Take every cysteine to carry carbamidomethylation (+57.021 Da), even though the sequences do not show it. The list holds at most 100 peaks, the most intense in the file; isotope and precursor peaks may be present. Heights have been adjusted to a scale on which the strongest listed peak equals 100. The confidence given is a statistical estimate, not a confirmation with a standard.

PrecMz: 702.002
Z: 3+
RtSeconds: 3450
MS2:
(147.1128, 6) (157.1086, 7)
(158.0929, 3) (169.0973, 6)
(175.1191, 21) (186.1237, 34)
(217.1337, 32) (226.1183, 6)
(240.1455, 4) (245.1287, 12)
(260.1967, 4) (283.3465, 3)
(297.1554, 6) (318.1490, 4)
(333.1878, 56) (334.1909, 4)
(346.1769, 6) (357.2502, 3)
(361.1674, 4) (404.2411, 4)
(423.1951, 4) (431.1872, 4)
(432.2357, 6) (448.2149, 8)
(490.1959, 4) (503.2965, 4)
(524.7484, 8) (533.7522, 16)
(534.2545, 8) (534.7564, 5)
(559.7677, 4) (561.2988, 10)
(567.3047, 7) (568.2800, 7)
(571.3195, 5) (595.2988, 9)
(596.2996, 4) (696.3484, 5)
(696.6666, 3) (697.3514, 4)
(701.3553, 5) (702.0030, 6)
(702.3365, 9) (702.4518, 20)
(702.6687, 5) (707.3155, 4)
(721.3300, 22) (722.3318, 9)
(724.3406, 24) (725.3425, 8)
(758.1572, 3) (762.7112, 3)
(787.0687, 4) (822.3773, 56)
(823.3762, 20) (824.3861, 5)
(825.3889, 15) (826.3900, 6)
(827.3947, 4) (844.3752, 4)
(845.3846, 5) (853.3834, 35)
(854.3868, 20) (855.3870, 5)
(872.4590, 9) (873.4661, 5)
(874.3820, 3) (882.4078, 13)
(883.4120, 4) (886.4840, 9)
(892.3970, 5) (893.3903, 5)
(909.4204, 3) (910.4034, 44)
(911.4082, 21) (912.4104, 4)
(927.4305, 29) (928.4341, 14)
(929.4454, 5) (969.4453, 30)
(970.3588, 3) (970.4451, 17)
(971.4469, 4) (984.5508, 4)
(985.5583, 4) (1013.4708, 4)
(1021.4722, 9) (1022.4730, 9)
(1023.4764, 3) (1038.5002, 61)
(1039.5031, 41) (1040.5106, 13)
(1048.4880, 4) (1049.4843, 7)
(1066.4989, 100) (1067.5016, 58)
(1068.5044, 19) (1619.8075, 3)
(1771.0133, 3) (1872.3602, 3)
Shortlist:
1. RQFYEEGKPFTCLDGTR [very strong, 99%]
Modifications: only the fixed ones | Theoretical neutral mass: 2102.9844 Da | Explained intensity: 82% | Cleavages seen: 13 of 16 | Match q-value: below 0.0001 | From protein: Glucosidase 2 subunit beta (prkcsh, A0A8P4GI38) | Location: 45-61 | Taxon: Dicentrarchus labrax
Peaks accounted for: 157.1086 is y1-H2O, 158.0929 is y1-NH3, 175.1191 is y1, 186.1237 is GK internal, 217.1337 is PF-CO internal, 245.1287 is PF internal, 333.1878 is y3, 334.1909 is y3 isotope, 346.1769 is PFT internal, 361.1674 is y6++, 404.2411 is a3, 431.1872 is y4-NH3, 432.2357 is b3, 448.2149 is y4, 490.1959 is TCLD internal, 524.7484 is y9-H2O++, 533.7522 is y9++, 534.2545 is y9++ isotope, 534.7564 is y9++ 2nd isotope, 559.7677 is b9-NH3++, 561.2988 is y5, 567.3047 is a4, 568.2800 is b9++, 595.2988 is b4, 596.2996 is b4 isotope, 696.3484 is a5, 697.3514 is a5 isotope, 702.0030 is parent+++, 702.3365 is parent+++ isotope, 702.6687 is parent+++ 2nd isotope, 707.3155 is b5-NH3, 721.3300 is y6, 722.3318 is y6 isotope, 724.3406 is b5, 725.3425 is b5 isotope, 822.3773 is y7, 823.3762 is y7 isotope, 824.3861 is y7 2nd isotope, 825.3889 is a6, 826.3900 is a6 isotope, 827.3947 is a6 2nd isotope, 853.3834 is b6, 854.3868 is b6 isotope, 855.3870 is b6 2nd isotope, 882.4078 is a7, 883.4120 is a7 isotope, 892.3970 is b7-H2O, 910.4034 is b7, 911.4082 is b7 isotope, 912.4104 is b7 2nd isotope, 969.4453 is y8, 970.4451 is y8 isotope, 971.4469 is y8 2nd isotope, 1021.4722 is b8-NH3, 1022.4730 is b8-NH3 isotope, 1023.4764 is b8-NH3 2nd isotope, 1038.5002 is b8, 1039.5031 is b8 isotope, 1040.5106 is b8 2nd isotope, 1048.4880 is y9-H2O, 1066.4989 is y9, 1067.5016 is y9 isotope, 1068.5044 is y9 2nd isotope

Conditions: The biological source of the sample is Dicentrarchus labrax. The sample: material: liver; time: 85 days of feeding. The peptides come from proteins digested with trypsin. The mass spectrometer was Q Exactive.